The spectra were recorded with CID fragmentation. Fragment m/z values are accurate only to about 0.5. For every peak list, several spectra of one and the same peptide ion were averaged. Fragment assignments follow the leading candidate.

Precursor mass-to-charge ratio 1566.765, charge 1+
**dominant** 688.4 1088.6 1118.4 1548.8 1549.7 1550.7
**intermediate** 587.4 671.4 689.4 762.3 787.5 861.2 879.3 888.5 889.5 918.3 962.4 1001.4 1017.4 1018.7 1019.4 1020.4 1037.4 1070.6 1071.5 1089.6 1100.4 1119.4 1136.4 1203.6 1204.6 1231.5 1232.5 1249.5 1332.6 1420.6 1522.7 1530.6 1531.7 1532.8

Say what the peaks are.
587.4: y6+, 671.4: y7-NH3+, 688.4: y7+, 689.4: y7+ isotope, 762.3: b7-H2O+, 787.5: y8+, 888.5: y9+, 889.5: y9+ isotope, 962.4: b9-H2O+, 1019.4: b10-H2O+, 1020.4: b10-H2O+ isotope, 1037.4: b10+, 1088.6: y11+, 1089.6: y11+ isotope, 1118.4: b11-H2O+, 1119.4: b11-H2O+ isotope, 1136.4: b11+, 1203.6: y12+, 1204.6: y12+ isotope, 1231.5: b12-H2O+, 1232.5: b12-H2O+ isotope, 1332.6: y13+, 1548.8: prec-H2O+, 1549.7: prec-NH3+

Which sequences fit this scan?
AYEDAETVTGVINGK - 99%

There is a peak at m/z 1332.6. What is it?
m/z 1332.6 represents y13+, namely the last 13 residues (EDAETVTGVINGK), charge 1+.

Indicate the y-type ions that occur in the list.
y6, y7, y8, y9, y11, y12 and y13.